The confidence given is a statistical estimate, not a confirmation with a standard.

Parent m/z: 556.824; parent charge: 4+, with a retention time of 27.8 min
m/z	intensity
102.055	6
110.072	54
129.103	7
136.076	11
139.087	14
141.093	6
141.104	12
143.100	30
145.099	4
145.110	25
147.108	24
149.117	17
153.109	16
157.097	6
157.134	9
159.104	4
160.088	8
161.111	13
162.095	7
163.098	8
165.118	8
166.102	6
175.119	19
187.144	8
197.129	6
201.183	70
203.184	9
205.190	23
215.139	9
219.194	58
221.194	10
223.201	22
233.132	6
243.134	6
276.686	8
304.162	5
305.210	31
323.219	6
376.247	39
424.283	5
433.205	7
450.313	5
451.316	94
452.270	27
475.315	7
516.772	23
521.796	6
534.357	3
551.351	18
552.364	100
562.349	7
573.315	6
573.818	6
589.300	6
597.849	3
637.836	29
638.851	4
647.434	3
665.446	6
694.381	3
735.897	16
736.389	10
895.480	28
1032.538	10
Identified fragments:
451.316  y1 +K(+304.21)
552.364  y2 +T
276.686  y2++
665.446  y3 +I
551.351  b2 +(+304.21)-FV
895.480  b6
1032.538  b7 +H
516.772  b7++
573.315  b8++ +L
637.836  b9++ +E
694.381  b10++ +L
534.357  y2-H2O
647.434  y3-H2O
735.897  b11-H2O++
424.283  a1
102.055  E immonium
110.072  H immonium
305.210  intact tag
573.818  b8++ isotope
Proposed peptide: (+304.21)-FVTGGEHLELTAITK(+304.21) 99%
Modified residues: an iTRAQ 8-plex tag on the N-terminus and an iTRAQ 8-plex tag on K15
Molecular formula: C87[13C]14H166N24[15N]2O29
Intensity explained: 42%
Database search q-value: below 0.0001
Protein match: Opioid binding protein/cell adhesion molecule-like (A0A3Q1FUJ7)
Position in protein: 178-192
Species: Acanthochromis polyacanthus
Observed mass: 2223.267 Da
Residues the ladder does not order: F1-V2, T3-E6, T11-A12

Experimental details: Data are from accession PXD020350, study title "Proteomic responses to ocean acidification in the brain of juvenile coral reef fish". Sample origin: Acanthochromis polyacanthus. Sample conditions: material: whole brain; time: juvenile, 5 weeks old; extract: protein, tryptic peptides, SCX fractionated; mixed channels: control and elevated CO2 (short-term, long-term, inter-generational) for sensitive and tolerant parental phenotypes. The protease here was trypsin. Spectra from Q Exactive HF.